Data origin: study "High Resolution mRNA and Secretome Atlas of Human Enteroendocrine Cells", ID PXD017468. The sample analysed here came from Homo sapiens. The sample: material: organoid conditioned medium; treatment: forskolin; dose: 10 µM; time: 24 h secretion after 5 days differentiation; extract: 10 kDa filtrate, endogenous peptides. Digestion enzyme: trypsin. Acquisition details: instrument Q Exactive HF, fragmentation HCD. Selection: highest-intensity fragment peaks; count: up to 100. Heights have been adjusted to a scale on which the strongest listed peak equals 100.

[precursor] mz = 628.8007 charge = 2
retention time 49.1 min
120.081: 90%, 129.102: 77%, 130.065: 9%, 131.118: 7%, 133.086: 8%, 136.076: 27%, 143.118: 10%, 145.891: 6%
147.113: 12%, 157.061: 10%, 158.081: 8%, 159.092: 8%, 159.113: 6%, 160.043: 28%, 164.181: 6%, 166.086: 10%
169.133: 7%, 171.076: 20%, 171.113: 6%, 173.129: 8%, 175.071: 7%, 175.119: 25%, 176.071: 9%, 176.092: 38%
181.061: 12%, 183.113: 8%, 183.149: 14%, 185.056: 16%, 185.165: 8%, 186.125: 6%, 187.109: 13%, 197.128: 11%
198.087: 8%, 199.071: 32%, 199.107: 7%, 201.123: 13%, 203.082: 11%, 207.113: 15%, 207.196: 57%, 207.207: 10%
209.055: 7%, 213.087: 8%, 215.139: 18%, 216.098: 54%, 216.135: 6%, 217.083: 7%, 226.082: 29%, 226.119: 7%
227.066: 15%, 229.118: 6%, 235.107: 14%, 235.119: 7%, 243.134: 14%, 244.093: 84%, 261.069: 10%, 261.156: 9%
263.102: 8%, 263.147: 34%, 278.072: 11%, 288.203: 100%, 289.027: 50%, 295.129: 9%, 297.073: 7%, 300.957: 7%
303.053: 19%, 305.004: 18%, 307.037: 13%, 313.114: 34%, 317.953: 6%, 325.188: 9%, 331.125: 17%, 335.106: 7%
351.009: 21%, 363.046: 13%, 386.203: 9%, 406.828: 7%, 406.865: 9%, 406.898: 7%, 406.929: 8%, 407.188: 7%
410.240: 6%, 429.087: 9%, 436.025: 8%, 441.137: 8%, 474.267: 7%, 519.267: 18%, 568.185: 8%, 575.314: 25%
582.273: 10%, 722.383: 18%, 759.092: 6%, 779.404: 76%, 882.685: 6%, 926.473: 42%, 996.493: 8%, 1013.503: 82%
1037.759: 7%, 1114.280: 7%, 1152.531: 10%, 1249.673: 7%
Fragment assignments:
y1: 175.119
y2: 288.203
y4: 474.267
y5: 575.314
y6: 722.383
y7: 779.404
y8: 926.473
y9: 1013.503
b2: 244.093
b3: 331.125
y3-NH3: 386.203
b2-H2O: 226.082
b2-NH3: 227.066
b3-H2O: 313.114
a2: 216.098
ES-H2O internal: 199.071
DL-CO internal: 201.123
SF-CO internal: 207.113
ES internal: 217.083
DL internal: 229.118
SF internal: 235.107
imm F: 120.081
Top hit: NESFGFTADLR, probability 0.99
Elemental formula: C55H81N15O19 | Calculated monoisotopic mass: 1255.5833 Da | Matched intensity: 45% | Bond coverage: 8 of 10 | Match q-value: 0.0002 | Organism: Homo sapiens